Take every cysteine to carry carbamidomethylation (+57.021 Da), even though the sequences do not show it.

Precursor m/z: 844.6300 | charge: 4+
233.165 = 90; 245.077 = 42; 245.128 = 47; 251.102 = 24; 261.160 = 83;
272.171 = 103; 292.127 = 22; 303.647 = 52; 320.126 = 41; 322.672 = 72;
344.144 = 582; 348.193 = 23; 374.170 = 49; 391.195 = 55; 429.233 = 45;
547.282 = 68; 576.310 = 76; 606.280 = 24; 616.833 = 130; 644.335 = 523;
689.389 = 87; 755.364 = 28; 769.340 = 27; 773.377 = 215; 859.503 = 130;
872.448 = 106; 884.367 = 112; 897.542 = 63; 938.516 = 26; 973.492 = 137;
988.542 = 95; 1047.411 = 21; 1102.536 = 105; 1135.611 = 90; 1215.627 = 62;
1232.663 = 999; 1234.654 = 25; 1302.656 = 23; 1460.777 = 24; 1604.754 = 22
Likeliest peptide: LFETDYDYQGSFDEISYSLETVEPGVTDR (very strong, 99%)
Molecular formula: C150H215N33O56 | Theoretical neutral mass: 3374.4990 Da | Precursor error: -2.4 ppm | Share of listed intensity explained: 40% | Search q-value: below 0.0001 | Precursor neutral mass: 3374.491 Da | Order taken from the database: L1-F2, E3-D5, Y8-Y17, G25-V26, T27-R29
Identified fragments:
233.165: a(2)
261.160: b(2)
292.127: int. GSF
322.672: y(6)++
374.170: y(3)-NH3
391.195: y(3)
547.282: y(5)
606.280: b(5)
644.335: y(6)
755.364: y(7)-H2O
769.340: b(6)
773.377: y(7)
872.448: y(8)
884.367: b(7)
973.492: y(9)
1102.536: y(10)
1215.627: y(11)
1302.656: y(12)
Another precursor seems to contribute: DIDIPFEGIISNISR (2+, m/z 844.95): b(3) 344.144, y(5) 576.310, y(6) 689.389, y(8) 859.503, y(9) 988.542, y(10) 1135.611, y(11) 1232.663, y(13) 1460.777

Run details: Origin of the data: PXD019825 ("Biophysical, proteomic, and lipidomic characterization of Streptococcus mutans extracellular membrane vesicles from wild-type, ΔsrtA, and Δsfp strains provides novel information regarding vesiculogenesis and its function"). Sample organism: Streptococcus mutans serotype C. Conditions of this sample: material: cytoplasmic membrane; medium: Terleckyj defined medium; genotype: srtA deletion. Protein cleavage by trypsin. Mass spectrometer: Q Exactive HF.